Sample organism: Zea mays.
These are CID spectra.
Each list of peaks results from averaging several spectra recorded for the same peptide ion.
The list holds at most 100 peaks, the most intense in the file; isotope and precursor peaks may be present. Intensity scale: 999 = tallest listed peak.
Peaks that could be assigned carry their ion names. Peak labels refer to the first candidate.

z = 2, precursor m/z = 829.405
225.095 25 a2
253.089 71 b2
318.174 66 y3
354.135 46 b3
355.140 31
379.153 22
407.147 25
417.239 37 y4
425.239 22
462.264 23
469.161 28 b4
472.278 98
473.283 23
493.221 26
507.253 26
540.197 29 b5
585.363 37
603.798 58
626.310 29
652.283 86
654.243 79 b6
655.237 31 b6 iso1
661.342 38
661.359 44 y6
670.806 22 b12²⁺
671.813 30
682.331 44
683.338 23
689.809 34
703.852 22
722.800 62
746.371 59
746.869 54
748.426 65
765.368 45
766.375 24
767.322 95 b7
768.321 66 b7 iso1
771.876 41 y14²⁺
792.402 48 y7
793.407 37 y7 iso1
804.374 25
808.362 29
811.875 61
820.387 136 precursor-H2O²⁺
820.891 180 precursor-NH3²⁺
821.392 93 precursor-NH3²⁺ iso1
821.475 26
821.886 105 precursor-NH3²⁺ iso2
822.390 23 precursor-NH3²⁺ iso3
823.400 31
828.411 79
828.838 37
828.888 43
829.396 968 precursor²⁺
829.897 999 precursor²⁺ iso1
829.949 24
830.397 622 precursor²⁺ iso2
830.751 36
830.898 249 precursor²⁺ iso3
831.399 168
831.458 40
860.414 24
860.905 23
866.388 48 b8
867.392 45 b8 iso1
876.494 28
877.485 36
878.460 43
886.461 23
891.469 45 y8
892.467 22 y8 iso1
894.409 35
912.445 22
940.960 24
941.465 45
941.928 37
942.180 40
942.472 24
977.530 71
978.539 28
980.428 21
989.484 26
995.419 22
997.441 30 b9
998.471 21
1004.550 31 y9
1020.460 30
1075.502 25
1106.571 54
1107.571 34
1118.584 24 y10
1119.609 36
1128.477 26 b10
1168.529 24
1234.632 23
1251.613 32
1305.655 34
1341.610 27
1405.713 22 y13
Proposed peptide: DHTDANIVMMLVGNK
Probability correct: 0.99
PTMs: none
Elemental formula: C69H116N20O23S2
Matched intensity: 64%
Backbone bonds with an ion: 12 of 14